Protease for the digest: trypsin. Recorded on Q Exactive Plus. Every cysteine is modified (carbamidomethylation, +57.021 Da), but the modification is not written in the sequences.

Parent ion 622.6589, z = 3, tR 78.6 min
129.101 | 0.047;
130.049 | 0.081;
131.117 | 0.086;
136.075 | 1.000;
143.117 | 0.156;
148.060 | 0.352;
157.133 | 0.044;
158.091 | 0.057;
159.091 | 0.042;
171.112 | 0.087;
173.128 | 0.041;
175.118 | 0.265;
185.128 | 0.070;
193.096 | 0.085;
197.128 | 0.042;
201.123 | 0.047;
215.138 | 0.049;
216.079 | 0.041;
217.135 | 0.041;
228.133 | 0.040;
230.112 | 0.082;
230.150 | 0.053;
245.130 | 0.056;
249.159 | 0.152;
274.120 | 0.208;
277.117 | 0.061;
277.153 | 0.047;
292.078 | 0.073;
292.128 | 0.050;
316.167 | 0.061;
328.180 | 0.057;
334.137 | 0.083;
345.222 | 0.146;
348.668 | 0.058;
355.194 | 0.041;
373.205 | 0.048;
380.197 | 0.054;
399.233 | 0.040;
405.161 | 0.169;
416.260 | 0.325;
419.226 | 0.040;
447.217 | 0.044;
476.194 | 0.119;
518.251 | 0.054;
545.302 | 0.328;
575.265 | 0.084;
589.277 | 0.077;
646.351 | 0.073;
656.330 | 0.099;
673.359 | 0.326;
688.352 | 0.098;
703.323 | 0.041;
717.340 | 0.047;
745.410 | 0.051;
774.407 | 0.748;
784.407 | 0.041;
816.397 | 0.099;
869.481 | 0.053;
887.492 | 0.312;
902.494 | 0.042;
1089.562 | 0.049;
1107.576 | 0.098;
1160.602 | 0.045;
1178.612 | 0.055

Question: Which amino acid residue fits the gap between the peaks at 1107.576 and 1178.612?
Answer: The interval measures 71.036 and matches alanine (A), residue mass 71.037.

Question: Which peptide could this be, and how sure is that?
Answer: ICMLAVAGYLTQEAGIR, 0.99

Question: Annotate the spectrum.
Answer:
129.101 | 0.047 [none];
130.049 | 0.081 [none];
131.117 | 0.086 [none];
136.075 | 1.000 [immonium Y];
143.117 | 0.156 [internal AV-CO];
148.060 | 0.352 [none];
157.133 | 0.044 [internal LA-CO];
158.091 | 0.057 [y1-NH3+];
159.091 | 0.042 [none];
171.112 | 0.087 [internal AV];
173.128 | 0.041 [none];
175.118 | 0.265 [y1+];
185.128 | 0.070 [internal LA];
193.096 | 0.085 [none];
197.128 | 0.042 [internal LT-H2O];
201.123 | 0.047 [none];
215.138 | 0.049 [internal LT];
216.079 | 0.041 [none];
217.135 | 0.041 [internal ML-CO];
228.133 | 0.040 [internal VAG];
230.112 | 0.082 [internal TQ];
230.150 | 0.053 [none];
245.130 | 0.056 [internal ML];
249.159 | 0.152 [internal YL-CO];
274.120 | 0.208 [b2+];
277.117 | 0.061 [none];
277.153 | 0.047 [internal YL];
292.078 | 0.073 [internal CM];
292.128 | 0.050 [internal AGY];
316.167 | 0.061 [internal MLA];
328.180 | 0.057 [y6-H2O++];
334.137 | 0.083 [none];
345.222 | 0.146 [y3+];
348.668 | 0.058 [none];
355.194 | 0.041 [none];
373.205 | 0.048 [none];
380.197 | 0.054 [none];
399.233 | 0.040 [y4-NH3+];
405.161 | 0.169 [b3+];
416.260 | 0.325 [y4+];
419.226 | 0.040 [none];
447.217 | 0.044 [none];
476.194 | 0.119 [internal CMLA];
518.251 | 0.054 [none];
545.302 | 0.328 [y5+];
575.265 | 0.084 [none];
589.277 | 0.077 [b5+];
646.351 | 0.073 [none];
656.330 | 0.099 [y6-NH3+];
673.359 | 0.326 [y6+];
688.352 | 0.098 [b6+];
703.323 | 0.041 [none];
717.340 | 0.047 [none];
745.410 | 0.051 [none];
774.407 | 0.748 [y7+];
784.407 | 0.041 [none];
816.397 | 0.099 [none];
869.481 | 0.053 [y8-H2O+];
887.492 | 0.312 [y8+];
902.494 | 0.042 [none];
1089.562 | 0.049 [y10-H2O+];
1107.576 | 0.098 [y10+];
1160.602 | 0.045 [y11-H2O+];
1178.612 | 0.055 [y11+]

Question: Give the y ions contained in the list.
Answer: y1, y3, y4, y5, y6, y7, y8, y10 and y11.